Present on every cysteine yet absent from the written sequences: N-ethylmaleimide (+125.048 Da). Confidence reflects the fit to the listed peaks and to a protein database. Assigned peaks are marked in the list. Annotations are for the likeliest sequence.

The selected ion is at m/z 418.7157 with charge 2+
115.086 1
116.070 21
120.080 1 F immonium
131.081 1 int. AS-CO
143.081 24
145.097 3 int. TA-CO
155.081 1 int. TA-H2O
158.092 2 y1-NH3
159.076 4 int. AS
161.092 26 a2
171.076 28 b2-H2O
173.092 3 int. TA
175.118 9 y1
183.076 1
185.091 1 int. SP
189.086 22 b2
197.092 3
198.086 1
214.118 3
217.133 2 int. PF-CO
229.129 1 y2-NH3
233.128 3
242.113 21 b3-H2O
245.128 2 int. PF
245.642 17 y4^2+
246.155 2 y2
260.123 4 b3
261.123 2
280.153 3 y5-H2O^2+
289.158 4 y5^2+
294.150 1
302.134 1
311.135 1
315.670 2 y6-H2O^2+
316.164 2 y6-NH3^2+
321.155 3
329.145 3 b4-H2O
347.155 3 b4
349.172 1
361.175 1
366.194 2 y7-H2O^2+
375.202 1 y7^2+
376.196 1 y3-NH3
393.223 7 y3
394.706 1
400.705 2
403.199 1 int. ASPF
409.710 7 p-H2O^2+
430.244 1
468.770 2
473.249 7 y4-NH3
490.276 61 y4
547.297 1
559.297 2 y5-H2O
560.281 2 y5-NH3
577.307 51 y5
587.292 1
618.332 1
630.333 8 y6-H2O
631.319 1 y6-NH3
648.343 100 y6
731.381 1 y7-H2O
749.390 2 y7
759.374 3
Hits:
  STASPFAR: near certain, 99%
Modified residues: none
Monoisotopic mass: 835.4188 Da
Mass error: -2.4 ppm
Share of listed intensity explained: 84%

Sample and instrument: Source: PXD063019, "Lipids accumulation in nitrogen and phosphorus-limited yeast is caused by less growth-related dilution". Species listed for the study: Yarrowia lipolytica and Rhodotorula toruloides. Sample conditions: strain: IFO0880; material: cells; method: label-free data-dependent acquisition, Orbitrap Fusion Lumos. Cleaved with trypsin. Fragmentation | HCD.